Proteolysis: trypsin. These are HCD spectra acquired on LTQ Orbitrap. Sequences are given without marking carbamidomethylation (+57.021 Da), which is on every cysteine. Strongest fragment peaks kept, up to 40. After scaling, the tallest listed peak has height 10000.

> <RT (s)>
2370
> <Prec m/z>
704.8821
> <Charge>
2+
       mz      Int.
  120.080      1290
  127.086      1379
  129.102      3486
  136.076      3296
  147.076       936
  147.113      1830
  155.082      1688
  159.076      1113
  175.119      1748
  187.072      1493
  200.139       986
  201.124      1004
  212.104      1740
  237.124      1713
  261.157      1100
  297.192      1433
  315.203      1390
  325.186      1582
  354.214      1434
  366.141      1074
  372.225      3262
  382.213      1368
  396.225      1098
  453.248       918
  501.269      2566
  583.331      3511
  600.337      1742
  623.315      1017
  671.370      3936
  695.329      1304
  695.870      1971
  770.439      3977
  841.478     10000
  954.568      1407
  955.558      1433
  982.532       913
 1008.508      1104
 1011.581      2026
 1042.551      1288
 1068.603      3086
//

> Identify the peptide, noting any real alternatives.
DAGPGGLAVAVEGPAK
Confidence: secure, 99%

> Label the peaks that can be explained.
127.09 internal GP-CO, 129.10 y1-H2O+, 147.11 y1+, 155.08 internal GP, 159.08 a2+, 187.07 b2+, 200.14 y2-H2O+, 201.12 y2-NH3+, 212.10 internal GPG, 297.19 y3-H2O+, 315.20 y3+, 325.19 internal PGGL, 354.21 y4-H2O+, 372.23 y4+, 396.23 internal PGGLA, 501.27 y5+, 583.33 y13++, 600.34 y6+, 671.37 y7+, 695.87 prec-H2O++, 770.44 y8+, 841.48 y9+, 954.57 y10+, 1011.58 y11+, 1068.60 y12+

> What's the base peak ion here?
m/z 841.478 is assigned as y9+, that is, the last 9 residues (AVAVEGPAK), charge 1+.